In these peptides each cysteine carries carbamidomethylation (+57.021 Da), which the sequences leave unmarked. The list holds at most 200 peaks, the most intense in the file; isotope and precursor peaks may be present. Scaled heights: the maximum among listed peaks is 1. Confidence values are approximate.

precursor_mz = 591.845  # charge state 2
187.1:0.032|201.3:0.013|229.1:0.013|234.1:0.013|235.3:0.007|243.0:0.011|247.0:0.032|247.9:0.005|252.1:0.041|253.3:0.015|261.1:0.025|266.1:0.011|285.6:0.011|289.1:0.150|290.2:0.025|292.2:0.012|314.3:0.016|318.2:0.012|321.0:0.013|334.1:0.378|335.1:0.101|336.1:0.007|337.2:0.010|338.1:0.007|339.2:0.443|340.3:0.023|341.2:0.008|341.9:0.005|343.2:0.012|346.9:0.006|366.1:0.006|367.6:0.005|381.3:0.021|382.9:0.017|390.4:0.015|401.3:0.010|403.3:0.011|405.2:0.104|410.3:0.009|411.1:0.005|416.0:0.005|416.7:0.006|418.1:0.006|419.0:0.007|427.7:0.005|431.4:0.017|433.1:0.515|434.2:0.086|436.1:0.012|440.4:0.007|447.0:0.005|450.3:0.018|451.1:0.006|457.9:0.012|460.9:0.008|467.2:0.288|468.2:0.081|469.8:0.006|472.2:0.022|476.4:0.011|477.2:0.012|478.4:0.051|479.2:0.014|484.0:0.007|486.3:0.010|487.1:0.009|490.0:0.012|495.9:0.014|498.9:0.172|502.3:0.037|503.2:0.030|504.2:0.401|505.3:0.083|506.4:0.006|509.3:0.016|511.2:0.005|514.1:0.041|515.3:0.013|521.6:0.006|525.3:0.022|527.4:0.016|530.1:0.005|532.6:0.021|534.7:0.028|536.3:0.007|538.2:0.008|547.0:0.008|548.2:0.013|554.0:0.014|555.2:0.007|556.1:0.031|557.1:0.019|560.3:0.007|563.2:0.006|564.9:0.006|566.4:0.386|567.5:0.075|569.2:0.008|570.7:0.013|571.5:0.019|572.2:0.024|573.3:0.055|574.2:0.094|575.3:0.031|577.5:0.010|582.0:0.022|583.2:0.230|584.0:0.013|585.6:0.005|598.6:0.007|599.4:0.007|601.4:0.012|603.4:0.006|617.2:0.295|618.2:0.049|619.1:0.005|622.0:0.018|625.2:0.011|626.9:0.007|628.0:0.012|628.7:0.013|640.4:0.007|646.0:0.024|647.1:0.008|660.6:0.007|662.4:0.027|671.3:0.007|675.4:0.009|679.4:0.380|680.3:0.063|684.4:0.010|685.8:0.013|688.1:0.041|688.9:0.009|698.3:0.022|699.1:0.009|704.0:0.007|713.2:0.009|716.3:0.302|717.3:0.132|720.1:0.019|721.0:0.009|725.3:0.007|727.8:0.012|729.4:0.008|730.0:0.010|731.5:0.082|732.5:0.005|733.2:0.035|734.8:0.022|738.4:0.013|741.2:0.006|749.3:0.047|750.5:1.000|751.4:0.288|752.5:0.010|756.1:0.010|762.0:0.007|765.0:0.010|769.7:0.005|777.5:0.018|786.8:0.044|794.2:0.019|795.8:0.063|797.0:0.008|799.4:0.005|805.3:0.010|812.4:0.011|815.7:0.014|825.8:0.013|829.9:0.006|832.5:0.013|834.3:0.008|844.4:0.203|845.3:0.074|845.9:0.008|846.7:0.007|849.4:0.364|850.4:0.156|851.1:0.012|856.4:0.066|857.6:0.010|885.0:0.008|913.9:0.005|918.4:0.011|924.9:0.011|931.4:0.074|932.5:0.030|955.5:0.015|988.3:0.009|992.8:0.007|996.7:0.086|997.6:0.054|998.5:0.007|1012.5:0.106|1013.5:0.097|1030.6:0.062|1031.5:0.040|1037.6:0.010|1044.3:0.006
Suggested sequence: DAFVAIVQSVK[Label:13C(6)]
Posterior probability: 0.99
Next best: none close
Modifications: a heavy SILAC label on K11 | Elemental formula: C48[13C]6H89N13O16 | Explained intensity: 70% | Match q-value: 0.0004 | Source protein: Annexin A6 (Anxa6, P14824) | Species: Mus musculus | Neutral mass: 1181.675 Da
Fragment matches: 750.5 [y7], 433.1 [b4], 339.2 [y3], 504.2 [b5], 566.4 [y5], 679.4 [y6], 334.1 [b3], 849.4 [y8], 716.3 [b7], 617.2 [b6], 751.4 [y7 isotope], 467.2 [y4], 844.4 [b8], 498.9 [y9 2+], 850.4 [y8 isotope], 717.3 [b7 isotope], 1012.5 [b10-H2O], 405.2 [a4], 996.7 [y9], 434.2 [b4 isotope], 505.3 [b5 isotope], 468.2 [y4 isotope], 567.5 [y5 isotope], 845.3 [b8 isotope], 931.4 [b9], 680.3 [y6 isotope], 1030.6 [b10], 997.6 [y9 isotope], 618.2 [b6 isotope], 252.1 [y2], 1031.5 [b10 isotope], 187.1 [b2], 932.5 [b9 isotope], 662.4 [y6-NH3], 698.3 [b7-H2O], 699.1 [b7-H2O isotope]

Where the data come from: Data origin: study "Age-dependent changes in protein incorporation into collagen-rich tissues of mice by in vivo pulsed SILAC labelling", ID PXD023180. The sample material stems from Mus musculus. Conditions of this sample: treatment: pulsed SILAC heavy lysine diet. The peptides come from proteins digested with trypsin. Method used for fragmentation: CID. Expect fragment mass errors of up to 0.5 m/z.